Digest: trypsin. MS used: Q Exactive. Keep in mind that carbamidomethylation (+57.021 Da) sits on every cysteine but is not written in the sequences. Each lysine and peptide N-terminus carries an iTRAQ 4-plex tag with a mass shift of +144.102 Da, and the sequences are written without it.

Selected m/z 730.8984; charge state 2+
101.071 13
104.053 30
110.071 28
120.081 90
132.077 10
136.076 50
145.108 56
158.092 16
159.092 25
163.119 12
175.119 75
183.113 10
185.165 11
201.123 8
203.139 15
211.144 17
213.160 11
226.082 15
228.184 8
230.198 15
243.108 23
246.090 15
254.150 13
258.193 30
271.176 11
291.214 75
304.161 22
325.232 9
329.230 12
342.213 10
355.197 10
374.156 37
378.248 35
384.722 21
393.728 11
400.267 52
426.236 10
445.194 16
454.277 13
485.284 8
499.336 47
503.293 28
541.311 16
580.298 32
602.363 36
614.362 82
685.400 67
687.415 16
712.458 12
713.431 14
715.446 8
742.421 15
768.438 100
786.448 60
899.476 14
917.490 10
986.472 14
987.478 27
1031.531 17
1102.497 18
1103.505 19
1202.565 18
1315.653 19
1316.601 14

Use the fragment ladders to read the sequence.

The neutral mass of the precursor (m/z 730.8984, 2+) is 1459.782 Da.

b series, N-terminal end first, starting from the mass of a proton (1.007):
b1 258.193: +257.186 = L/I with the terminal +144.10
b2 329.230: +71.037 = A
b3 400.267: +71.037 = A
b4 499.336: +99.069 = V
b5 614.362: +115.026 = D
b6 685.400: +71.038 = A
b7 786.448: +101.048 = T
b8 917.490: +131.042 = M
b9 1031.531: +114.041 = N
Taking water and the last b ion from MH+ leaves 411.25 = an open gap

Sequence with mass gaps: LAAVDATMN(411.25 Da). Any L could be I.

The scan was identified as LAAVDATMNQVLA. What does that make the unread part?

411.25: QVLA, 411.248 by calculation
Peptide mass: 1459.783 Da (calculated).

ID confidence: 99%
Assignments: 101.071 (Imm-Q), 104.053 (Imm-M), 145.108 (intact tag), 203.139 (y2), 230.198 (a1), 258.193 (b1), 329.230 (b2), 400.267 (b3), 499.336 (b4), 614.362 (b5), 685.400 (b6), 768.438 (b7-H2O), 786.448 (b7), 899.476 (b8-H2O), 917.490 (b8), 1031.531 (b9)